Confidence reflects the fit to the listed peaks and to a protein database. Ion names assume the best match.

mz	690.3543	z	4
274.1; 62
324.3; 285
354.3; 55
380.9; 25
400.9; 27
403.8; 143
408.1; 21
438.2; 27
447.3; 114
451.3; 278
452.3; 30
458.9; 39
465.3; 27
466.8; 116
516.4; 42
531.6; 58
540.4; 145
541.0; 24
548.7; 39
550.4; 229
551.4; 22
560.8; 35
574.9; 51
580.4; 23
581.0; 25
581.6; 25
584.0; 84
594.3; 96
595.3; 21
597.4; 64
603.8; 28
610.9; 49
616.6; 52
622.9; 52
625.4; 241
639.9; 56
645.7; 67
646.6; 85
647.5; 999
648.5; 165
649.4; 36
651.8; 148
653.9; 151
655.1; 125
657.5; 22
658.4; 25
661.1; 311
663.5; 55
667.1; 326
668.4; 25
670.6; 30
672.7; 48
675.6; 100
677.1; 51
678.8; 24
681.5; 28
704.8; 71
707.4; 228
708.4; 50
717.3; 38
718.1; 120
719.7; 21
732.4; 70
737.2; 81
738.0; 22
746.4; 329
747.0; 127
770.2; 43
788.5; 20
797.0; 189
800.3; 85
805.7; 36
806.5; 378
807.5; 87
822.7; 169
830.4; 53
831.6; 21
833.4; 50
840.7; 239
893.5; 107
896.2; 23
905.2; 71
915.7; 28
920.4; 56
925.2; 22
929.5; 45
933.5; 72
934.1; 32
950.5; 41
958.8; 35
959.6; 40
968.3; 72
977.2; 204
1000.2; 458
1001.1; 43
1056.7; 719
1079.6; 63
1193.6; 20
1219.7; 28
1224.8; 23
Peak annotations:
- 647.5: y(3)+
- 1056.7: b(16)++
- 1000.2: b(15)++
- 806.5: b(4)+
- 746.4: y(10)++
- 661.1: y(8)++
- 324.3: y(3)++
- 451.3: y(1)+
- 625.4: b(9)-H2O++
- 840.7: y(12)++
- 550.4: y(2)+
- 707.4: b(3)+
- 977.2: y(15)++
- 797.0: y(11)++
- 648.5: y(3)+ iso1
- 653.9: b(10)-H2O++
- 540.4: b(7)++
- 403.8: b(4)++
- 718.1: y(9)++
- 447.3: b(5)++
- 893.5: b(5)+
- 594.3: b(2)+
- 807.5: b(4)+ iso1
- 800.3: b(12)++
- 584.0: b(8)++
- 1079.6: b(7)+
- 708.4: b(3)+ iso1
- 950.5: b(6)+
- 452.3: y(1)+ iso1
- 465.3: b(1)+
- 551.4: y(2)+ iso1
- 595.3: b(2)+ iso1
Potential peptides:
  (tmtpro)-C(cam)ELVSGESTGNC(cam)EDRLPVK(tmtpro) | confident
Formula: C102[13C]14H194N28[15N]4O40S2
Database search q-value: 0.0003
From protein: Nucleosome-remodeling factor subunit BPTF (BPTF, Q12830)
Position in protein: 1460-1478
Order taken from the database: E13-R15

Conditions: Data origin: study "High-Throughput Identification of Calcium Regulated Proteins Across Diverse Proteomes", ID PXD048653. In terms of species, the sample is from Homo sapiens. Recorded for this sample: strain: HEK293T; material: cell lysate, soluble fraction after heating; treatment: thermal gradient 42-62 °C (PISA); fraction: 2. Digestion was done with trypsin. Which instrument and fragmentation? Orbitrap Eclipse and CID. Fragment tolerance: 0.5 m/z.